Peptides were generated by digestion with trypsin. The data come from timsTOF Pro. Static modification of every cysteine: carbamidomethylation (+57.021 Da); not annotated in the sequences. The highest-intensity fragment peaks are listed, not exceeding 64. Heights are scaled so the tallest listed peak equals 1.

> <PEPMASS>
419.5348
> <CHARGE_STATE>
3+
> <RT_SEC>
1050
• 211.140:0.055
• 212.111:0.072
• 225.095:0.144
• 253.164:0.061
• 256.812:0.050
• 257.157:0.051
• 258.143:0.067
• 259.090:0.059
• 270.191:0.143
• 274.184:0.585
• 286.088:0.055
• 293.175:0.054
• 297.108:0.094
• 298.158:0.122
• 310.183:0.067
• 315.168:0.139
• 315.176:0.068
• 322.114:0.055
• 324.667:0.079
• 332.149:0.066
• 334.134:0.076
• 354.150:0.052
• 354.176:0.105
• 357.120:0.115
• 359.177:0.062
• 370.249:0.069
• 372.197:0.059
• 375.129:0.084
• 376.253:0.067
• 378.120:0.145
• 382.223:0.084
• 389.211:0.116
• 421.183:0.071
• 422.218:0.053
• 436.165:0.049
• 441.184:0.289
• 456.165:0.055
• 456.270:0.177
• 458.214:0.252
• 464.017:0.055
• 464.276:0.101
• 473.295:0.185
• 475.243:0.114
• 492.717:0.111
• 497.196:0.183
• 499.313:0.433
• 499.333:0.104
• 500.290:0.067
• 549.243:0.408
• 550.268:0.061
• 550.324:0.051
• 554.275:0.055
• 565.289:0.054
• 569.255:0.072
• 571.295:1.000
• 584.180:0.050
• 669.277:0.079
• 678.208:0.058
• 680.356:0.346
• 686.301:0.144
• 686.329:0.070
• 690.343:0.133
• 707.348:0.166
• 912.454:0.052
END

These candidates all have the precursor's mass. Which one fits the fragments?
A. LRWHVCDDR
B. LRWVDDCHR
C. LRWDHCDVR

Answer C: LRWDHCDVR.

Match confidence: 0.99
Identified fragments: b2-17 (253.164), y2-17 (257.157), b2 (270.191), y2 (274.184), CDV internal (375.129), y3 (389.211), b3 (456.270), RWD internal (458.214), y4 (549.243), b4-17 (554.275), b4 (571.295), y5-17 (669.277), y5 (686.301), b5-18 (690.343)